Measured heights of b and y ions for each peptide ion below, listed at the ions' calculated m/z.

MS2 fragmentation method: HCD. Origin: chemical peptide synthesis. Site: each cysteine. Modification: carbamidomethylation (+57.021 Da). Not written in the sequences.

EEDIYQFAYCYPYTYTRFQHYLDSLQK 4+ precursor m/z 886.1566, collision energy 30
[
147.11  7 y1,
259.09  6 b2,
275.17  8 y2,
374.12  27 b3,
388.26  2 y3,
475.29  22 y4,
487.20  9 b4,
502.26  1 y8²⁺,
590.31  8 y5,
650.27  5 b5,
687.35  12 y16³⁺,
703.40  7 y6,
741.70  4 y17³⁺,
778.33  6 b6,
849.40  7 y19³⁺,
866.46  8 y7,
900.46  16 y14²⁺,
922.10  2 y21³⁺,
925.39  5 b7,
981.99  11 y15²⁺,
996.43  4 b8,
1003.52  9 y8,
1030.52  100 y16²⁺,
1112.05  28 y17²⁺,
1192.06  25 y18²⁺,
1273.59  17 y19²⁺,
1309.11  12 y20²⁺,
1382.65  10 y21²⁺
]

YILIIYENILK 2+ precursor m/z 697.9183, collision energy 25
[
147.11  5 y1,
260.20  4 y2,
277.15  84 b2,
373.28  1 y3,
390.24  72 b3,
446.76  3 y7²⁺,
487.32  7 y4,
503.32  32 b4,
559.84  7 y9²⁺,
616.37  12 y5,
779.43  57 y6,
892.51  100 y7,
1005.60  56 y8,
1118.68  83 y9,
1135.64  2 b9,
1231.77  2 y10
]

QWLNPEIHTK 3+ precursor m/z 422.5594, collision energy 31
[
147.11  7 y1,
193.11  2 y3²⁺,
248.16  19 y2,
249.66  2 y4²⁺,
315.15  10 b2,
362.70  100 y6²⁺,
385.22  21 y3,
419.72  6 y7²⁺,
428.23  8 b3,
498.30  42 y4,
542.27  13 b4,
560.28  7 b9²⁺,
627.35  27 y5,
639.32  2 b5,
724.40  52 y6,
838.44  4 y7
]

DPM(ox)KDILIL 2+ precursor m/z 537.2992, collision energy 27
[
132.10  24 y1,
245.19  29 y2,
358.67  4 b6²⁺,
360.12  3 b3,
415.21  16 b7²⁺,
471.75  5 b8²⁺,
479.79  5 y8²⁺,
488.22  4 b4,
603.24  6 b5,
716.33  36 b6,
829.41  100 b7,
861.51  1 y7,
942.50  17 b8
]

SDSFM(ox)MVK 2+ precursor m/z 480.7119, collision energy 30
[
147.11  38 y1,
203.07  74 b2,
246.18  16 y2,
290.10  10 b3,
336.17  3 y5²⁺,
377.22  19 y3,
379.68  7 y6²⁺,
524.26  39 y4,
671.33  32 y5,
715.24  1 b6,
758.36  100 y6,
873.38  20 y7
]

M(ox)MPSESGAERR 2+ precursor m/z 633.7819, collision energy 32
[
175.12  27 y1,
279.08  13 b2,
331.22  23 y2,
338.18  12 y6²⁺,
494.74  100 y9²⁺,
560.26  12 y10²⁺,
675.35  13 y6,
891.43  6 y8,
988.48  31 y9,
1092.44  4 b10
]

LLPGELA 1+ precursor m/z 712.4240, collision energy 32
[
203.14  5 y2,
227.18  4 b2,
332.18  2 y3,
389.20  2 y4,
486.26  100 y5,
510.29  5 b5,
599.34  3 y6,
623.38  2 b6
]

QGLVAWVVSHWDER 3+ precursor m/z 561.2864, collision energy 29
[
175.12  10 y1,
186.09  8 b2,
299.17  16 b3,
304.16  67 y2,
371.67  16 y5²⁺,
415.18  21 y6²⁺,
419.19  6 y3,
464.72  29 y7²⁺,
514.25  38 y8²⁺,
605.27  25 y4,
607.29  60 y9²⁺,
642.81  100 y10²⁺,
692.34  32 y11²⁺,
742.33  22 y5,
748.89  11 y12²⁺,
777.40  8 y13²⁺,
829.36  49 y6,
928.43  41 y7,
1027.50  19 y8,
1213.57  3 y9
]

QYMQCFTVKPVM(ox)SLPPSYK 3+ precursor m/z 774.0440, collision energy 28
[
147.11  30 y1,
292.13  50 b2,
423.17  20 b3,
567.80  50 y10²⁺,
591.31  100 y5,
631.84  50 y11²⁺,
731.90  50 y13²⁺,
791.43  20 y7,
805.44  70 y14²⁺,
885.45  100 y15²⁺,
949.48  40 y16²⁺,
1015.00  70 y17²⁺,
1134.59  60 y10
]

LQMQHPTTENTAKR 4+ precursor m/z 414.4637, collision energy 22
[
242.15  15 b2,
295.17  3 y5²⁺,
303.21  1 y2,
319.66  2 b5²⁺,
339.85  16 y9³⁺,
374.25  2 y3,
385.54  7 y10³⁺,
428.22  3 y11³⁺,
460.74  3 y8²⁺,
471.90  100 y12³⁺,
475.30  2 y4,
501.25  1 b4,
514.59  24 y13³⁺,
577.80  13 y10²⁺,
589.34  2 y5,
638.31  2 b5,
641.83  2 y11²⁺
]

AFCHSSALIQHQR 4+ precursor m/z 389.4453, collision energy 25
[
175.12  6 y1,
219.11  8 b2,
220.62  8 y3²⁺,
258.60  2 b4²⁺,
284.65  5 y4²⁺,
303.18  16 y2,
341.19  14 y5²⁺,
392.88  24 y10³⁺,
397.74  8 y6²⁺,
433.25  8 y7²⁺,
440.24  41 y3,
446.22  100 y11³⁺,
476.77  9 y8²⁺,
495.25  71 y12³⁺,
520.29  34 y9²⁺,
568.30  56 y4,
588.82  35 y10²⁺,
668.83  5 y11²⁺,
681.38  19 y5,
690.27  7 b6,
761.30  2 b7,
794.46  3 y6,
865.50  1 y7,
874.39  3 b8,
952.53  3 y8,
1039.56  2 y9
]

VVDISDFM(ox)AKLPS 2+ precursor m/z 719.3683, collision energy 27
[
199.14  22 b2,
203.10  100 y2,
314.17  38 b3,
316.19  10 y3,
427.26  4 b4,
444.28  5 y4,
514.29  3 b5,
515.32  4 y5,
618.32  2 b11²⁺,
662.35  3 y6,
776.38  3 b7,
994.46  4 b9,
1011.48  14 y9,
1122.55  8 b10,
1124.57  5 y10,
1235.63  31 b11,
1239.59  13 y11
]

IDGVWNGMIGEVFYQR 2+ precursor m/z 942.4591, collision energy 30
[
175.12  29 y1,
286.14  20 b3,
303.18  9 y2,
385.21  8 b4,
466.24  18 y3,
571.29  6 b5,
613.31  31 y4,
685.33  8 b6,
712.38  28 y5,
742.35  8 b7,
841.42  6 y6,
898.44  100 y7,
1011.53  59 y8,
1142.57  17 y9,
1199.59  63 y10,
1313.63  61 y11,
1499.71  33 y12
]